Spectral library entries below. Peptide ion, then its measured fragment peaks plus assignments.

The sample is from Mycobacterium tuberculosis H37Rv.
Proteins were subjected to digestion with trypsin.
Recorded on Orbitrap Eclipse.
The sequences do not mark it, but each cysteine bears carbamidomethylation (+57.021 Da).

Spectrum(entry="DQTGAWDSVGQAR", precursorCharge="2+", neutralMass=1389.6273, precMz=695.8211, mzs=[133.0426,133.0604,153.0653,159.0912,175.1186,181.6634,183.0766,199.0534,200.1028,216.0800,227.0480,244.0726,244.0930,246.1558,255.1449,272.1718,291.0475,301.0960,308.0736,329.1459,333.1224,343.2092,345.1400,348.0693,365.0927,405.0905,422.1170,429.1561,431.2359,456.2947,465.1599,476.1289,493.1548,530.3054,542.2408,584.3524,617.3366,654.3391,655.3879,656.3923,664.3527,678.3211,686.3383,732.3645,766.4246,783.4484,784.4511,896.5325,897.5350,918.4426,947.4459,948.4477,967.5735,968.5693,989.4764,1024.5895,1025.5930,1046.5029,1061.5292,1065.5859,1081.6106,1082.6136,1147.5494,1190.5692], intensities=[6.6,8.4,6.0,3.6,12.0,3.7,3.1,9.4,9.1,24.3,18.2,7.1,13.0,3.6,7.8,26.4,5.4,6.1,16.0,3.8,4.3,17.1,3.5,5.3,4.4,7.1,5.8,7.9,11.8,10.7,6.3,5.0,8.9,4.4,3.2,11.7,21.9,8.8,22.8,23.9,8.9,4.4,6.8,26.7,7.2,36.1,41.3,20.8,35.2,30.2,4.2,9.7,6.6,16.2,10.2,9.8,19.4,23.7,5.6,4.1,41.8,100.0,23.9,5.3], label=["","","","imm(W)","y1","","","","","","","","b2","y2","","","","","","","","","b3","","","","","","y4","","","","","y5","","","y6","","","","","","","y7","","","","","","y8","","","","","y9","","","y10","","","","","y11",""])
Assignment confidence: 99%

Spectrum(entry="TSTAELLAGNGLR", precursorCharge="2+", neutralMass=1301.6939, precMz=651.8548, mzs=[110.0710,120.0811,129.1022,136.0759,155.0820,157.1331,161.0921,171.0766,171.1132,171.1492,173.0927,175.1190,185.1286,189.0867,199.1443,201.1231,229.1203,235.1444,248.1602,254.1145,263.1409,272.1254,274.1881,284.1240,302.1353,334.1057,341.0210,343.1622,360.0306,362.2093,393.1872,486.2663,515.3348,516.2921,522.2435,543.3306,548.8110,567.2805,587.3275,615.3111,640.7693,656.3837,695.2960,695.7883,700.4123,720.4109,730.3417,746.3295,777.4225,803.4067,813.4948,843.4213,877.4687,877.9670,942.5238,943.5397,1013.5774,1051.4215,1105.5514,1114.6250,1180.4744,1279.5446,1310.7712,1311.7532], intensities=[9.9,7.5,10.9,20.7,7.7,25.7,9.2,9.2,10.5,42.8,13.9,30.8,11.2,9.4,30.1,10.5,7.8,19.8,13.3,14.2,8.4,19.2,23.4,8.3,12.9,13.2,9.7,13.8,10.0,20.2,7.1,14.1,11.0,53.2,9.0,9.7,9.8,7.5,84.9,22.3,10.3,14.5,10.6,18.6,100.0,11.4,30.5,7.3,8.9,10.1,53.9,47.9,7.6,17.6,66.0,22.7,37.1,15.5,34.8,15.5,13.1,13.3,9.5,7.3], label=["","","","","internal-TA-H2O","internal-LA-CO","a2","b2-H2O","internal-GL","","internal-TA","y1","internal-LA","b2","","","","","","","","b3-H2O","","internal-TAE-H2O","internal-TAE","","","b4-H2O","","","","","","y5","","","y11-H2O(2+)","","y6","","","","","","y7","","","","","","y8","","","","","","y10","","","y11","","","",""])
Assignment confidence: 99%

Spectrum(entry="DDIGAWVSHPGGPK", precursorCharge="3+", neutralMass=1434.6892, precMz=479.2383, mzs=[110.0711,120.0808,129.1020,130.0649,130.0862,136.0752,147.1130,157.1330,159.0914,171.1125,173.1278,175.1189,181.6634,185.0556,187.0868,197.1275,198.0879,201.1235,203.0661,217.1339,223.1078,225.0988,231.0611,241.1335,244.1657,245.1277,258.1241,258.1596,286.1555,298.1392,312.1660,315.1456,324.1664,328.6790,329.1933,337.6855,358.2091,366.1305,386.2170,389.7144,414.2154,430.2414,437.2532,451.2068,455.2617,474.2424,482.7531,536.2971,546.7835,559.2950,564.2917,567.2932,577.3097,592.3192,647.3300,665.3317,674.3624,679.3525,754.3830,764.3952,774.4265,778.4212,964.4955,1092.5704], intensities=[16.1,10.8,8.7,7.0,7.5,10.6,6.5,6.8,81.4,10.7,6.2,14.3,8.2,37.5,14.5,7.4,6.2,11.1,21.1,11.2,5.9,6.0,22.2,8.4,8.5,7.1,12.9,19.0,6.0,5.8,8.2,22.2,7.8,5.9,14.7,13.0,10.3,6.2,7.0,7.2,5.7,15.1,7.3,10.4,100.0,18.8,9.2,6.1,18.6,7.5,5.7,5.9,24.6,15.6,13.9,6.3,48.1,98.7,8.6,6.1,7.0,68.5,18.6,6.4], label=["imm(H)","","y1-H2O","","y1-NH3","","y1","","imm(W)","internal-IG","","","","","","","","","a2","","","internal-SH","b2","","y2","","internal-AW","internal-WV-CO","internal-WV","","","internal-GAW","internal-VSH","","","","y4","","","y8(2+)","internal-GAWV","","","","y5","y9-NH3(2+)","y9(2+)","","y11(2+)","","","","","y6","","","","y7","","","","y8","y9",""])
Assignment confidence: 99%

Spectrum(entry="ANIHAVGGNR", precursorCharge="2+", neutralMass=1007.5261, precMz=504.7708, mzs=[110.0710,110.4406,120.3331,129.1021,135.5879,136.0758,136.0874,149.0450,152.2685,152.3778,175.1189,178.2205,181.6567,186.0873,209.1032,229.1529,262.1518,263.1081,281.0516,283.0491,301.0603,355.6891,396.9998,400.9866,403.2044,412.2339,417.0337,418.9981,461.2456,487.2481,502.2755,522.2477,573.3130,579.7687,631.3525,710.3703,761.3401], intensities=[37.3,8.1,7.7,17.7,11.2,17.5,11.3,52.1,9.8,9.8,35.8,13.6,32.2,22.4,18.4,12.7,44.6,17.8,25.9,35.2,33.6,54.6,13.8,86.8,26.0,15.5,26.6,56.0,27.7,12.7,54.9,21.6,100.0,19.8,19.2,52.1,18.2], label=["imm(H)","","","","","","","","","","y1","","","b2","","","","","","","","y7(2+)","","","y4","y8(2+)","","","","","y5","","y6","","","y7",""])
Assignment confidence: 99%

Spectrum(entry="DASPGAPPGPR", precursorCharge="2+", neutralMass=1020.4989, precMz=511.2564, mzs=[112.0765,120.0807,129.1024,138.0557,141.1027,155.0818,157.1341,159.0769,169.0979,171.1134,173.1305,175.1199,181.6547,181.6704,185.1291,187.0728,195.4205,202.0548,210.0255,217.0826,219.0804,224.1047,226.1211,242.1150,262.1546,264.1599,288.2050,294.1708,296.1758,297.1862,326.2159,332.1696,339.2262,340.2268,353.2158,354.2188,355.2310,356.2304,374.7131,377.1809,403.2307,426.2482,437.2835,460.2459,465.2878,479.2399,482.2916,483.2984,493.2948,496.9434,502.2751,523.3057,589.2643,594.3400,610.2794,651.3640,690.3179,706.3455,707.3458,748.4216,803.4042,822.4155,836.4116,907.4365], intensities=[4.1,4.7,7.6,11.5,4.6,10.9,5.4,13.9,3.9,4.5,3.7,13.0,7.0,7.5,10.0,12.3,3.9,3.7,3.9,5.6,6.8,5.5,11.4,4.1,16.4,4.8,10.4,9.0,6.7,4.8,4.8,3.9,5.2,6.0,10.5,15.3,9.0,13.3,43.8,6.8,4.5,10.9,4.6,8.0,47.7,5.5,7.3,80.3,100.0,5.3,5.5,56.0,17.6,7.6,4.7,26.7,7.0,9.7,20.5,43.2,17.1,7.4,5.6,9.6], label=["","","","","","","","a2","","","","y1","","","","b2","","","","","","internal-SPG-H2O","internal-PGA","internal-SPG","y5(2+)","","","","","","","","","","","","","","y8(2+)","","","y4","","","","","","","","","","y5","","y6","","y7","","","","y8","","","",""])
Assignment confidence: 99%